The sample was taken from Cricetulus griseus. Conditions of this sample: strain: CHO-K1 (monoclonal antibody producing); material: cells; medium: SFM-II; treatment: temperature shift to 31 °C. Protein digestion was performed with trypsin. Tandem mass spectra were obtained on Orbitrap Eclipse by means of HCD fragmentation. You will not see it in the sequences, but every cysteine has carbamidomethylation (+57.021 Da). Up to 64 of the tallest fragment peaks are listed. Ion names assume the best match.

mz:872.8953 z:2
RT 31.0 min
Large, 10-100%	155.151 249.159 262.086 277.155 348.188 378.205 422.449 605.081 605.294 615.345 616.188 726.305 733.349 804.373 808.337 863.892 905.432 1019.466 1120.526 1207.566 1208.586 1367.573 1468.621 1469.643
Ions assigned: 348.19 (y3 +SNK) | 605.29 (y5 +QE) | 733.35 (y6 +Q) | 804.37 (y7 +A) | 905.43 (y8 +T) | 1019.47 (y9 +N) | 1120.53 (y10 +T) | 1207.57 (y11 +S) | 1367.57 (y12 +C) | 1468.62 (y13 +T) | 277.16 (b2 +YI) | 378.21 (b3 +T) | 726.31 (b6 +CST) | 249.16 (a2) | 863.89 (prec-H2O²⁺) | 262.09 (int TC)
Match: YITCSTNTAQQESNK [almost certain, 99%]
PTMs: only the fixed ones
Molecular formula: C70H113N21O29S
Calculated mass: 1743.7734 Da
Precursor mass error: +1.5 ppm
Matched intensity: 82%
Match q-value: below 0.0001